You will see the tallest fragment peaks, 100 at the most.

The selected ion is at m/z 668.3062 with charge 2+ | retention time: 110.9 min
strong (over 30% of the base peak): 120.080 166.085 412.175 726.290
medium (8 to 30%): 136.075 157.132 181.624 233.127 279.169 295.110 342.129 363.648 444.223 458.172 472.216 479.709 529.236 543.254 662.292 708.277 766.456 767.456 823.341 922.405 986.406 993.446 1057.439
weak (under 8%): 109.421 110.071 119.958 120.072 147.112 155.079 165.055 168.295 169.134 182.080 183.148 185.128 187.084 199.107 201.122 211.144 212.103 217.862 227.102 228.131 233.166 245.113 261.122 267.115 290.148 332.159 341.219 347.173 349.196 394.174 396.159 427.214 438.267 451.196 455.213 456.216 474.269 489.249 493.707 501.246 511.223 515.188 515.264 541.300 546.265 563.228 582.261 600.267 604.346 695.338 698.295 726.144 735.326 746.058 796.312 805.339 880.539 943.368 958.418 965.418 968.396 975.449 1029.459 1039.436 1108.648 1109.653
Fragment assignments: 166.085: y1 +F | 279.169: y2 +L | 295.110: b2 +M[Oxidation]F | 458.172: b3 +Y | 515.188: b4 +G | 726.290: b7 +PGG | 823.341: b8 +P | 986.406: b9 +Y | 1057.439: b10 +A | 394.174: b3-CH4SO | 451.196: b4-CH4SO | 662.292: b7-CH4SO | 708.277: b7-H2O | 922.405: b9-CH4SO | 968.396: b9-H2O | 993.446: b10-CH4SO | 1039.436: b10-H2O | 267.115: a2 | 698.295: a7 | 155.079: internal GP | 157.132: internal AL-CO | 185.128: internal AL | 212.103: internal GPG | 233.127: internal PY-CO | 261.122: internal PY | 332.159: internal PYA | 472.216: internal PGGPY | 543.254: internal PGGPYA | 120.080: imm(F) | 136.075: imm(Y)
Peptide call: M[Oxidation]FYGPGGPYALF, 99%
Mods: oxidation on M1; Calculated monoisotopic mass: 1334.6005 Da; Cleavages seen: 8 of 11; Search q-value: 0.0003

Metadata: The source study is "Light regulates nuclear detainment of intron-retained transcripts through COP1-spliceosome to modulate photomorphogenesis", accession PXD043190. The sample comes from Arabidopsis thaliana. Sample conditions: genotype: DCS2 overexpression (YFP tag); treatment: immunoprecipitation bait DCS2 (YFP tag). Protease: trypsin. Acquisition details: instrument Orbitrap Fusion, fragmentation HCD.